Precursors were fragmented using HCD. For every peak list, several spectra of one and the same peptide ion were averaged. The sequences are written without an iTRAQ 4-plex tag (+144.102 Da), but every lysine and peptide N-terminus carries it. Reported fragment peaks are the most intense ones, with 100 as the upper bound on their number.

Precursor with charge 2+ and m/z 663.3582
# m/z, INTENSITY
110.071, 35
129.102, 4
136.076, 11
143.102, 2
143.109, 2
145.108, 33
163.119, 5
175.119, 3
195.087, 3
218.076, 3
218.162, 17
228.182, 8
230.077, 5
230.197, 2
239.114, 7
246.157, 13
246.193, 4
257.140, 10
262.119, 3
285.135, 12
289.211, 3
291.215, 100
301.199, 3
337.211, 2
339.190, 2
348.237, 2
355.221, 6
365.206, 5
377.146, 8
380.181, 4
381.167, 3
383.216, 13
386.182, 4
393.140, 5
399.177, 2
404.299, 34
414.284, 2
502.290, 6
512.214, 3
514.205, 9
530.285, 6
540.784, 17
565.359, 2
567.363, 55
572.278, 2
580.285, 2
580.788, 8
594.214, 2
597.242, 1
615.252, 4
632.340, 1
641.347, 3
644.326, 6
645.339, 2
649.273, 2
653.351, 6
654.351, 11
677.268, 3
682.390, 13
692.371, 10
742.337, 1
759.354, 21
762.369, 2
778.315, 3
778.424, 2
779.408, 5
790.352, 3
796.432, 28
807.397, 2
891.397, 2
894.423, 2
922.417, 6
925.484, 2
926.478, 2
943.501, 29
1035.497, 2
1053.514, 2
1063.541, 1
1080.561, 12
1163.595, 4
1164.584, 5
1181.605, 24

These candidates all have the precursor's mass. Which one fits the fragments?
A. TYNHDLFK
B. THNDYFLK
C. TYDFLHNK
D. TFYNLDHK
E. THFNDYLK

E = THFNDYLK.

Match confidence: confident, 99%
Assignments: 291.215 is y1+ | 404.299 is y2+ | 567.363 is y3+ | 682.390 is y4+ | 796.432 is y5+ | 943.501 is y6+ | 1080.561 is y7+ | 540.784 is y7++ | 246.157 is b1+ | 383.216 is b2+ | 530.285 is b3+ | 644.326 is b4+ | 759.354 is b5+ | 380.181 is b5++ | 922.417 is b6+ | 1035.497 is b7+ | 778.424 is y5-H2O+ | 779.408 is y5-NH3+ | 925.484 is y6-H2O+ | 926.478 is y6-NH3+ | 1063.541 is y7-NH3+ | 365.206 is b2-H2O+ | 218.162 is a1+ | 355.221 is a2+ | 502.290 is a3+ | 894.423 is a6+ | 654.351 is precursor-H2O++ | 230.077 is int. ND | 257.140 is int. HF-CO | 262.119 is int. FN | 285.135 is int. HF | 377.146 is int. FND | 393.140 is int. NDY | 399.177 is int. HFN | 514.205 is int. HFND | 110.071 is immonium H | 136.076 is immonium Y | 145.108 is whole tag | 645.339 is b4+ 13C